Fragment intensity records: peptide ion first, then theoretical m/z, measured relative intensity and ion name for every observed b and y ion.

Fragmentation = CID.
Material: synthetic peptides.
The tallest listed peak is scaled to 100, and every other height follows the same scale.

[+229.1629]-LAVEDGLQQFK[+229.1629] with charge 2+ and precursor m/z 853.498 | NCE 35
343.254 17 b1
376.276 15 y1
414.291 20 b2
513.360 16 b3
523.344 19 y2
642.402 21 b4
651.403 16 y3
757.429 100 b5
779.461 11 y4
814.451 11 b6
892.545 4 y5
927.535 14 b7
949.567 63 y6
1055.593 11 b8
1064.594 15 y7
1183.652 8 b9
1193.636 17 y8
1292.705 8 y9
1330.720 7 b10
1363.742 14 y10

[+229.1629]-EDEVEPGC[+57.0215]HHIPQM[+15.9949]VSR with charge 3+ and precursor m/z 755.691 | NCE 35
474.240 14 b2
492.258 4 y8++
560.788 11 y9++
603.282 7 b3
641.782 18 b9++
669.314 32 y11++
702.351 18 b4
710.312 100 b10++
717.840 68 y12++
733.366 71 y6
766.854 36 b11++
782.361 7 y13++
831.393 68 b5
831.896 36 y14++
846.450 18 y7
896.417 7 y15++
983.509 11 y8
985.468 7 b7
1145.498 7 b8
1282.557 7 b9

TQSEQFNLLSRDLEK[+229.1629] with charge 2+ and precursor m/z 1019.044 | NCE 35
376.276 72 y1
446.188 4 b4
505.318 20 y2
545.327 4 y7++
574.247 8 b5
601.869 8 y8++
618.402 100 y3
658.890 4 y9++
732.425 16 y10++
733.429 76 y4
766.889 8 b13++
796.454 80 y11++
831.410 8 b14++
835.358 4 b7
860.975 8 y12++
889.530 20 y5
904.491 72 y13++
948.442 12 b8
968.521 20 y14++
976.562 80 y6
1089.646 16 y7
1202.731 20 y8
1304.659 8 b11
1316.774 20 y9
1419.686 72 b12
1463.842 8 y10
1532.770 8 b13
1591.901 8 y11
1661.813 40 b14
1807.975 16 y13

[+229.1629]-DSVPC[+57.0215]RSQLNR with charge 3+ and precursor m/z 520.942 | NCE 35
175.119 12 y1
289.162 3 y2
345.197 33 b1
387.222 5 y6++
402.246 9 y3
432.229 32 b2
467.238 4 y7++
472.745 18 b6++
530.305 8 y4
531.298 56 b3
565.298 7 y9++
580.290 19 b8++
608.814 63 y10++
617.337 30 y5
628.350 3 b4
636.832 18 b9++
693.854 100 b10++
788.381 5 b5

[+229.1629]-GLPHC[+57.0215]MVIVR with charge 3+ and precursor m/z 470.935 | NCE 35
175.119 17 y1
274.187 15 y2
287.192 3 b1
309.194 1 y5++
317.697 91 b4++
387.271 35 y3
389.209 34 y6++
397.713 90 b5++
400.276 88 b2
457.739 3 y7++
463.233 41 b6++
486.340 59 y4
497.328 56 b3
506.265 11 y8++
512.767 27 b7++
562.807 6 y9++
569.309 18 b8++
617.380 93 y5
618.843 48 b9++
634.387 49 b4
777.411 100 y6
914.470 3 y7

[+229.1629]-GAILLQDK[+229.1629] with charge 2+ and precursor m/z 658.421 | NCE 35
287.192 11 b1
358.229 34 b2
376.276 100 y1
471.313 48 b3
491.303 18 y2
584.397 52 b4
619.361 33 y3
697.481 30 b5
732.445 40 y4
825.540 16 b6
845.529 41 y5
940.567 84 b7
958.613 24 y6
1029.651 6 y7

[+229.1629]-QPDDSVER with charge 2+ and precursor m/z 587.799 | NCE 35
175.119 6 y1
304.162 5 y2
358.229 38 b1
403.230 4 y3
455.282 4 b2
490.262 74 y4
570.308 100 b3
605.289 43 y5
685.335 70 b4
720.316 3 y6
772.367 4 b5
817.369 47 y7
871.436 11 b6
1000.478 31 b7

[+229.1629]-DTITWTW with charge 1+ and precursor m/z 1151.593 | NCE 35
345.197 8 b1
446.245 12 b2
559.329 30 b3
593.272 3 y4
660.377 46 b4
706.356 2 y5
807.404 3 y6
846.456 58 b5
947.504 100 b6